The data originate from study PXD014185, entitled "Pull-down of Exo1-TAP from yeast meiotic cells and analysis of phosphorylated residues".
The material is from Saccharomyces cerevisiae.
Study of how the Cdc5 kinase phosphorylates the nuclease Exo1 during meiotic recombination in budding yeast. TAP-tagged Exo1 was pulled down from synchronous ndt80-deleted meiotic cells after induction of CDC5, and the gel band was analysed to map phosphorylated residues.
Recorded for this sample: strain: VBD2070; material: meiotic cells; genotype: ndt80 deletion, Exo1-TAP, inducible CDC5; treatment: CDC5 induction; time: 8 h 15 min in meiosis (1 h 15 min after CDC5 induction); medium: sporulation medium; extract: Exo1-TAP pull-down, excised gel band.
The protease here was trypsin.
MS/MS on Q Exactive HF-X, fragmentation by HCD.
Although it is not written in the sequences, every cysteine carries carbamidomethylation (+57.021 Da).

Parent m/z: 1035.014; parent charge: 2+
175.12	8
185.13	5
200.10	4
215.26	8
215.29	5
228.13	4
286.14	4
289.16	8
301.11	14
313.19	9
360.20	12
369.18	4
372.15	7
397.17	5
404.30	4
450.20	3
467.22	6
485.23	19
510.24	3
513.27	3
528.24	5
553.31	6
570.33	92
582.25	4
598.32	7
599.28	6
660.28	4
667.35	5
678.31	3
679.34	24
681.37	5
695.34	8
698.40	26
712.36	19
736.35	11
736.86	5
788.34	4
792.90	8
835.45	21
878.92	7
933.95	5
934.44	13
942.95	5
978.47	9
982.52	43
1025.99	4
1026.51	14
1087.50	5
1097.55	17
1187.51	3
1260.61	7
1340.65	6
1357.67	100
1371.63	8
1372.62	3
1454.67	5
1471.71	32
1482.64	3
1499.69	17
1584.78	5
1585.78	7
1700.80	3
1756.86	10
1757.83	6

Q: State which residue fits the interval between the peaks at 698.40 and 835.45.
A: The gap is 137.05, which matches histidine (H), residue mass 137.06.

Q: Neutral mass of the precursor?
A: 2068.013 Da [(m/z − 1.00728) × 2].

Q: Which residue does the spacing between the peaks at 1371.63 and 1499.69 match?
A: The distance between the peaks is 128.06, which fits the residue mass of glutamine (Q), 128.06.

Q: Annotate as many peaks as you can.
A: y1 +R (175.12), y2 +N (289.16), y3 +A (360.20), y5 +PL (570.33), y6 +Q (698.40), y7 +H (835.45), y8 +F (982.52), y9 +D (1097.55), y10 +Y (1260.61), y11 +P (1357.67), y11^2 (679.34), y12 +N (1471.71), y12^2 (736.35), y13 +L (1584.78), y13^2 (792.90), y15^2 +GD (878.92), y16^2 +Q (942.95), y17^2 +A (978.47), b2 +IA (185.13), b3 +Q (313.19), b5 +GD (485.23), b6 +L (598.32), b7 +N (712.36), b10 +PYD (1087.50), b12 +FH (1371.63), b13 +Q (1499.69), y5-NH3 (553.31), y6-NH3 (681.37), y12-NH3 (1454.67), y16-H2O^2 (933.95), y16-NH3^2 (934.44), b5-H2O (467.22), b7-NH3 (695.34), precursor-NH3^2 (1026.51), int. AQ (200.10), int. LN (228.13), int. GDL (286.14), int. QGD (301.11), int. AQGD (372.15), int. PYDFH (660.28), int. PYDFHQ (788.34), y13 13C (1585.78)

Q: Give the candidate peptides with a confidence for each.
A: IAQGDLNPYDFHQPLANR
Conf.: firm, 99%